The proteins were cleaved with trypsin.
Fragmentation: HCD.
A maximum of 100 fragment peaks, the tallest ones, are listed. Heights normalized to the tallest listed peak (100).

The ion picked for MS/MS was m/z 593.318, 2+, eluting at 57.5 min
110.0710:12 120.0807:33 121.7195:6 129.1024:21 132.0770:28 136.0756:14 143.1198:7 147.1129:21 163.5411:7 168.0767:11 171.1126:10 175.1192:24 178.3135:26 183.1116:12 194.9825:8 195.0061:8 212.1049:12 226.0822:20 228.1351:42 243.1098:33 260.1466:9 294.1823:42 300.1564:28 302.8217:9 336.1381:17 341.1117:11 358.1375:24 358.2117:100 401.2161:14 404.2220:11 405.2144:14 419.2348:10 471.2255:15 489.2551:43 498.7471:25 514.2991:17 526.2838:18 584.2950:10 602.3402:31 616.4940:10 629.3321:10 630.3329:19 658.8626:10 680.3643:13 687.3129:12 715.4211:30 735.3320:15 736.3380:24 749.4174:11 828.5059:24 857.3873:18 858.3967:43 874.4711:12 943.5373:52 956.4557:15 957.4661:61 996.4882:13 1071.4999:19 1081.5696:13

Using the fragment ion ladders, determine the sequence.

From precursor m/z 593.318 and charge 2+, the neutral mass comes to 1184.621 Da.

The y-ion series, read from the C-terminus, with a start of 19.018 (water plus a proton):
y1 147.1129: +128.0951 = K
y3 358.2117: +211.0988 = possibly N + P (order not shown)
y4 489.2551: +131.0434 = M
y5 602.3402: +113.0851 = L/I
y6 715.4211: +113.0809 = L/I
y7 828.5059: +113.0848 = L/I
y8 943.5373: +115.0314 = D
Gap from the last y ion to MH+: 242.09 = possibly N + Q (order not shown)

From a start of one proton (1.007), the b ions read from the N-terminal end:
b2 243.1098: +242.1025 = possibly N + Q (order not shown)
b3 358.1375: +115.0277 = D
b4 471.2255: +113.0880 = L/I
b5 584.2950: +113.0695 = L/I

Putting the steps together: {242.1025}DLLLM{211.0988}K. This is not a full sequence. Leu and Ile weigh the same, so both are written L.

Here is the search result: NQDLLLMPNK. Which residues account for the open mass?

- NQ: calculated 242.102, observed 242.1025
- PN: calculated 211.096, observed 211.0988
Whole peptide: calculated 1184.622 Da, measured 1184.621.

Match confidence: firm
Peak annotations:
* 358.2117 = y3
* 943.5373 = y8
* 489.2551 = y4
* 243.1098 = b2
* 602.3402 = y5
* 715.4211 = y6
* 358.1375 = b3
* 828.5059 = y7
* 129.1024 = y1-H2O
* 147.1129 = y1
* 226.0822 = b2-NH3
* 471.2255 = b4
* 680.3643 = b6-NH3
* 341.1117 = b3-NH3
* 584.2950 = b5
Likely co-fragmented peptide: INVC(+125.05)DLPER [z=2] - y1 175.1192, b2 228.1351, y3 401.2161, y4 514.2991, y5 629.3321, y6 857.3873, y7 956.4557